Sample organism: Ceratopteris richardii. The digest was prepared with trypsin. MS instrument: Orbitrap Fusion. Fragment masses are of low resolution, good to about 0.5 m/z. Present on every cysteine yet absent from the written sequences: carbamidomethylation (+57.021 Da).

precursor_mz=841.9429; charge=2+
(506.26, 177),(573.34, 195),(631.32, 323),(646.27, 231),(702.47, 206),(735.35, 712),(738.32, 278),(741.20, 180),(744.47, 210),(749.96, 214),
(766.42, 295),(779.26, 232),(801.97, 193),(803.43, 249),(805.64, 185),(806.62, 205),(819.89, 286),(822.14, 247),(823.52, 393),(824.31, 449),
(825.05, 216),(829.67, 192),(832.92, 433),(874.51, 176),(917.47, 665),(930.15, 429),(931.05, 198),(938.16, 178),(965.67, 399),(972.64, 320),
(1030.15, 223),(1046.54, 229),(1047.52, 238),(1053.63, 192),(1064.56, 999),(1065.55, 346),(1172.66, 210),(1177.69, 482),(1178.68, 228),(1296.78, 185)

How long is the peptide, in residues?
The peptide is 15 residues long.

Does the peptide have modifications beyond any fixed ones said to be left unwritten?
No, none to report.

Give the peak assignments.
y5+: 573.34
y6+: 702.47
y7+: 803.43
y8+: 917.47
y9+: 1064.56
y10+: 1177.69
y13++: 749.96
y14++: 806.62
b5+: 506.26
b7+: 766.42
y9-H2O+: 1046.54
y9-NH3+: 1047.52
p-H2O++: 832.92
y9+ isotope: 1065.55
y10+ isotope: 1178.68

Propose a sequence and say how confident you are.
ALASYLFNTEDALVR 99%

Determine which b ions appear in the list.
b5 and b7.

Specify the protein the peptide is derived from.
Clp R domain-containing protein (KP509_07G005700, A0A8T2UE36), residues 722 to 736.

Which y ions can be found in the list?
y5, y6, y7, y8, y9, y10, y13 and y14.

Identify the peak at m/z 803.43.
m/z 803.43 is y7+: the last 7 residues (TEDALVR), charge 1+.